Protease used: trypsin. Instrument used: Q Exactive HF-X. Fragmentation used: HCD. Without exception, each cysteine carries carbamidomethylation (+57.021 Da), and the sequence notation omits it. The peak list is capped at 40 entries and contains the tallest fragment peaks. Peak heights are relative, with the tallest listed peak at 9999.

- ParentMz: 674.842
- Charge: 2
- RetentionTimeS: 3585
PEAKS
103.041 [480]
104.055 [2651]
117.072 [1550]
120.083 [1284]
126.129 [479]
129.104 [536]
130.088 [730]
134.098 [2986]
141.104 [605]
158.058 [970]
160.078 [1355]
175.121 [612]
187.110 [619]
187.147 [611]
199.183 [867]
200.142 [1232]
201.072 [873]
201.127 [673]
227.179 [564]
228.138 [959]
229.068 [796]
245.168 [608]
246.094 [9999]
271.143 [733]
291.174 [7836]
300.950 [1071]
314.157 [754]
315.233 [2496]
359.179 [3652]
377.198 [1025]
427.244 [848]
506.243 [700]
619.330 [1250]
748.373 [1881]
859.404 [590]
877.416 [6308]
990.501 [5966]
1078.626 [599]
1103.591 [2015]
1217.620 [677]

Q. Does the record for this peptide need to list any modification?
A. Yes. Present: oxidation on W9.

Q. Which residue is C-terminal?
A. It is arginine (R).

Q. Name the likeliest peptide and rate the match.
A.
- MNIIEELEW[+15.9949]R: 90%

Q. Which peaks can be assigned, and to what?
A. {"246.09": "b2+", "877.42": "y6+", "990.50": "y7+", "359.18": "b3+", "104.06": "Imm-M", "1103.59": "y8+", "748.37": "y5+", "619.33": "y4+", "200.14": "int(NI-CO)", "377.20": "y2+", "228.14": "int(NI)", "199.18": "int(II-CO)", "229.07": "b2-NH3+", "506.24": "y3+", "1217.62": "y9+", "175.12": "y1+", "859.40": "y6-H2O+", "227.18": "int(II)"}

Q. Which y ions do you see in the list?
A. y1, y2, y3, y4, y5, y6, y7, y8 and y9.

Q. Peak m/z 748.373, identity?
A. m/z 748.373 is y5+: the last 5 residues (ELEWR), charge 1+.

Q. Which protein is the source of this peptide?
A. Tyrosine--tRNA ligase (tyrS, A0AAW9JQI6, Carnobacterium maltaromaticum), residues 1 to 10 (shared; other genes: 1).

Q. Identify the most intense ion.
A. The peak at m/z 246.094 is the ion b2+, which here means the first 2 residues (MN), charge 1+.